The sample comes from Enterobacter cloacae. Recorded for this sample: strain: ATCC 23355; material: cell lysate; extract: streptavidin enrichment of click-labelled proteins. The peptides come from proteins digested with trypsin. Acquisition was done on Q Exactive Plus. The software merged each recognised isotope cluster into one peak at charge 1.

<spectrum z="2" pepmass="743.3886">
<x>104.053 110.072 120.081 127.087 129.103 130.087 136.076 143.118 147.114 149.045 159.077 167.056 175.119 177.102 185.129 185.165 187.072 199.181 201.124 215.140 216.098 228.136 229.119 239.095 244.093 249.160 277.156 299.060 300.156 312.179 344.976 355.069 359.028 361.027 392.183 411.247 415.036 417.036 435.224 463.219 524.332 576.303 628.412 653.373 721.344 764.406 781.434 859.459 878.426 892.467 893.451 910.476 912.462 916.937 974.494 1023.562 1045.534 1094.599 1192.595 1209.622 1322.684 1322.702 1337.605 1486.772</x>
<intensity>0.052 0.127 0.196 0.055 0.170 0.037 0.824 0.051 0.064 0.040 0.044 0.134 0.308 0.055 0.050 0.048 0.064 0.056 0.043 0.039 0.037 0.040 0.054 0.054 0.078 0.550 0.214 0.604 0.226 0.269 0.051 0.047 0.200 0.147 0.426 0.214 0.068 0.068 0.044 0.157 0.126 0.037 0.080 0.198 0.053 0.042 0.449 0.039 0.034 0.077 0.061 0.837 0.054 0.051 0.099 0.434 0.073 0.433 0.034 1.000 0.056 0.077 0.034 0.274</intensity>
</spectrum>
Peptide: YLDALEQEIVHR [99%]
PTMs: none | Chemical formula: C66H104N18O21 | Calculated monoisotopic mass: 1484.7623 Da | Mass error: +0.2 ppm | Intensity explained: 70% | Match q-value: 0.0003 | Measured neutral mass: 1484.763 Da | Residues the ladder does not order: none
Ions assigned: 1209.622 is y10 | 910.476 is y7 | 136.076 is Y immonium | 249.160 is a2 | 781.434 is y6 | 1023.562 is y8 | 1094.599 is y9 | 392.183 is b3 | 175.119 is y1 | 312.179 is y2 | 300.156 is int LDA | 277.156 is b2 | 411.247 is y3 | 653.373 is y5 | 463.219 is b4 | 110.072 is H immonium | 524.332 is y4 | 1322.702 is y11 | 892.467 is y7-H2O | 187.072 is int DA | 893.451 is y7-NH3 | 229.119 is int LD | 185.129 is int AL | 435.224 is a4 | 159.077 is int DA-CO | 201.124 is int LD-CO | 764.406 is y6-NH3 | 576.303 is b5 | 1192.595 is y10-NH3